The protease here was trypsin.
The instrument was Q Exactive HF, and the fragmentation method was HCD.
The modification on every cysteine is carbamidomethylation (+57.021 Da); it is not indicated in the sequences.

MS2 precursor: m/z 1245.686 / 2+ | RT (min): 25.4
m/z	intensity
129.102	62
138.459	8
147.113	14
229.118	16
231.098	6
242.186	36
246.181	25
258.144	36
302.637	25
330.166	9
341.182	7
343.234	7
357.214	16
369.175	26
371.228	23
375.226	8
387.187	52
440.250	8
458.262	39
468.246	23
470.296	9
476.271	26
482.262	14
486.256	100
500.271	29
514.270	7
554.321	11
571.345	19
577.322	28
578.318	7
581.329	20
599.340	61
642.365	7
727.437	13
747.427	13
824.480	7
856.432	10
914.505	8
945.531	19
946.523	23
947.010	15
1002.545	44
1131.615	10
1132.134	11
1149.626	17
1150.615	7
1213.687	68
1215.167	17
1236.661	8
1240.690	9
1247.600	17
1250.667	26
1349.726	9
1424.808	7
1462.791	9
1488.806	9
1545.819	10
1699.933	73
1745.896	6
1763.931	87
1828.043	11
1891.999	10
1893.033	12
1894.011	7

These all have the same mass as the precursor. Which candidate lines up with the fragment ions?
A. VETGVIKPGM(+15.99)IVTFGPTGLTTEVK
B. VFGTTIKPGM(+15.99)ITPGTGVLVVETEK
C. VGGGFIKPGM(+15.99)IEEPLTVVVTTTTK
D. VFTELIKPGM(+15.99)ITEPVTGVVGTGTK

A
Matches (b and y ions) = 26 for A, 3 for B, 1 for C and 1 for D.

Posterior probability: 99%
Ions assigned:
| m/z | ion |
|---|---|
| 129.102 | y1-H2O+ |
| 147.113 | y1+ |
| 229.118 | b2+ |
| 231.098 | internal ET |
| 242.186 | internal IK |
| 246.181 | y2+ |
| 258.144 | internal TGV |
| 330.166 | b3+ |
| 357.214 | y3-H2O+ |
| 369.175 | b4-H2O+ |
| 371.228 | internal TGVI |
| 375.226 | y3+ |
| 387.187 | b4+ |
| 458.262 | y4-H2O+ |
| 468.246 | b5-H2O+ |
| 476.271 | y4+ |
| 486.256 | b5+ |
| 514.270 | internal PGM(+15.99)IV |
| 571.345 | a6+ |
| 577.322 | y5+ |
| 581.329 | b6-H2O+ |
| 599.340 | b6+ |
| 727.437 | b7+ |
| 747.427 | y7+ |
| 824.480 | b8+ |
| 945.531 | y9+ |
| 946.523 | y18++ |
| 1002.545 | y10+ |
| 1131.615 | y22++ |
| 1149.626 | y11+ |
| 1213.687 | prec-CH4SO++ |
| 1236.661 | prec-H2O++ |
| 1240.690 | b12+ |
| 1250.667 | y12+ |
| 1349.726 | y13+ |
| 1424.808 | b14-CH4SO+ |
| 1462.791 | y14+ |
| 1488.806 | b14+ |
| 1545.819 | b15+ |
| 1699.933 | y17-CH4SO+ |
| 1745.896 | y17-H2O+ |
| 1763.931 | y17+ |
| 1891.999 | y18+ |